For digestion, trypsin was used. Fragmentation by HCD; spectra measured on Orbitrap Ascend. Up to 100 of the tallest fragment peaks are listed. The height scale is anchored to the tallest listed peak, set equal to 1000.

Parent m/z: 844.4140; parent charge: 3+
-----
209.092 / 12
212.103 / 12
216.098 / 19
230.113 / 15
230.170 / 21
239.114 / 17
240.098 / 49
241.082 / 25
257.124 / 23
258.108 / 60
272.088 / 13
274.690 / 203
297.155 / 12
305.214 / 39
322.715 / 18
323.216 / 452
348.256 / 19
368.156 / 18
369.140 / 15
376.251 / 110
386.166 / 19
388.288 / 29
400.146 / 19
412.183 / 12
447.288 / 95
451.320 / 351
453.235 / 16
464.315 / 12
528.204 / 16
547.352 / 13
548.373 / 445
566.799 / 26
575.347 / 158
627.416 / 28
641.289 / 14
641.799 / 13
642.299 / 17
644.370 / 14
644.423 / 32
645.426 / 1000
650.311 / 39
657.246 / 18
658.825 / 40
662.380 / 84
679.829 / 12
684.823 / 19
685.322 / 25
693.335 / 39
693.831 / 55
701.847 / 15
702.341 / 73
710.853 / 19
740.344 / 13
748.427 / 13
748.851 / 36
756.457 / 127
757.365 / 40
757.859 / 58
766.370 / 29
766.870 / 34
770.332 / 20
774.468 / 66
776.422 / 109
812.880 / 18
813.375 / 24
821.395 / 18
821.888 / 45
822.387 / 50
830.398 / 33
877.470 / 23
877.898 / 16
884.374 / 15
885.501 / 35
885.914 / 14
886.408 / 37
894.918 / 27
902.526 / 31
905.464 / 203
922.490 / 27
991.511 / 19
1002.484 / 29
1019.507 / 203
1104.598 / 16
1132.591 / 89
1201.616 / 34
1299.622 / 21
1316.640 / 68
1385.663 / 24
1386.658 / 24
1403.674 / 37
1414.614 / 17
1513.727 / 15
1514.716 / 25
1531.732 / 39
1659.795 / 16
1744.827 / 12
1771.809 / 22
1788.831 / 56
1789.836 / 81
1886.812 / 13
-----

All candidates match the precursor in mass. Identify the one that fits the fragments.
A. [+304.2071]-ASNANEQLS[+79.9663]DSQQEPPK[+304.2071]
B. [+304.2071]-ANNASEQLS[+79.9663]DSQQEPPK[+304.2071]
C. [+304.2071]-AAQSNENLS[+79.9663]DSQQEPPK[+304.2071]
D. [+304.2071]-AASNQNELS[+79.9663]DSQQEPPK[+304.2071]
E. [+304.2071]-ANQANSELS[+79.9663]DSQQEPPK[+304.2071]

C; [+304.2071]-AAQSNENLS[+79.9663]DSQQEPPK[+304.2071].

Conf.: 98%
Annotation:
645.426 → y(3)+
323.216 → y(3)++
548.373 → y(2)+
451.320 → y(1)+
905.464 → b(6)+
274.690 → y(2)++
1019.507 → b(7)+
575.347 → b(3)+
756.457 → y(4)-H2O+
376.251 → b(1)+
776.422 → b(5)+
447.288 → b(2)+
1132.591 → b(8)+
662.380 → b(4)+
1789.836 → b(14)-H3PO4+ M+1
1316.640 → b(10)-H3PO4+
774.468 → y(4)+
258.108 → QE internal
1788.831 → b(14)-H3PO4+
240.098 → QE-H2O internal
305.214 → tag ion
1531.732 → b(12)-H3PO4+
1403.674 → b(11)-H3PO4+
885.501 → y(5)-NH3+
1201.616 → b(9)-H3PO4+
902.526 → y(5)+
1002.484 → b(7)-NH3+
627.416 → y(3)-H2O+
257.124 → QQ internal
877.470 → a(6)+
216.098 → QS internal
348.256 → a(1)+
386.166 → QQE internal
991.511 → a(7)+
368.156 → QQE-H2O internal
1414.614 → b(10)+
1104.598 → a(8)+
1659.795 → b(13)-H3PO4+
230.113 → QE-CO internal
644.370 → b(4)-H2O+
1886.812 → b(14)+
547.352 → a(3)+
748.427 → a(5)+